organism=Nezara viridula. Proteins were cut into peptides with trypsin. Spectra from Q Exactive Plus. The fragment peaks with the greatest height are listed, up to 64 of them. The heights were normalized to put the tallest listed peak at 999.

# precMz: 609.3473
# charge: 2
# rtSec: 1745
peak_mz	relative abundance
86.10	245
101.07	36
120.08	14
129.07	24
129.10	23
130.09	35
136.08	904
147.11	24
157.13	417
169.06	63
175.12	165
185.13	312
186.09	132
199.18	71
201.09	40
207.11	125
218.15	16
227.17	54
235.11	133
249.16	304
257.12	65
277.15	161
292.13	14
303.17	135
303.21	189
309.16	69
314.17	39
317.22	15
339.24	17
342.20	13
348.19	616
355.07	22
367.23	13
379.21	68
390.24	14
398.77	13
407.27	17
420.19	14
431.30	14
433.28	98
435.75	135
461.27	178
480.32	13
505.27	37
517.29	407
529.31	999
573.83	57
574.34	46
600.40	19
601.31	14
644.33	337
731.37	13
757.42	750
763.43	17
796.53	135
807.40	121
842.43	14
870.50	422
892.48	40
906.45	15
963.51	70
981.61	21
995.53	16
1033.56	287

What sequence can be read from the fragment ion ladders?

A precursor at m/z 609.3473 with charge 2+ means a neutral mass of 1216.680 Da.

y series, C-terminal residue first, counted from water plus a proton (19.018):
y1 175.12: +156.10 = R
y2 303.21: +128.09 = K
y4 529.31: +226.10 = a mass that would fit E + P
y5 644.33: +115.02 = D
y6 757.42: +113.09 = L/I
y7 870.50: +113.08 = L/I
y8 1033.56: +163.06 = Y
Mass difference, last y ion to MH+: 184.13 = a mass that would fit A + L/I

The b ions, taken from the N-terminus, build up from a proton (1.007):
b2 185.13: +184.12 = a mass that would fit A + L/I
b3 348.19: +163.06 = Y
b4 461.27: +113.08 = L/I

Sequence with mass gaps: {184.12}YLLD{226.10}KR. Mass does not tell L from I, so L stands for either.

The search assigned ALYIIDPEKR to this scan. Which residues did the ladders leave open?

184.12 = AL (calculated 184.121)
226.10 = PE (calculated 226.095)
Calculated mass 1216.682 Da; observed 1216.680 Da.

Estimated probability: 99%
Annotation:
* 86.10 = imm L/I
* 136.08 = imm Y
* 157.13 = a2
* 175.12 = y1
* 185.13 = b2
* 199.18 = internal-II-CO
* 227.17 = internal-II
* 249.16 = internal-LY-CO
* 277.15 = internal-LY
* 303.21 = y2
* 342.20 = internal-IID
* 348.19 = b3
* 379.21 = y6++
* 390.24 = internal-LYI
* 433.28 = a4
* 435.75 = y7++
* 461.27 = b4
* 505.27 = internal-YIID
* 517.29 = y8++
* 529.31 = y4
* 573.83 = y9++
* 644.33 = y5
* 757.42 = y6
* 870.50 = y7
* 1033.56 = y8
Apparently also in the isolation window: GQAAEQDLFIK (2+, m/z 610.32): y1 147.11, b2 186.09, b3 257.12, y3 407.27, y6 763.43, y7 892.48, y8 963.51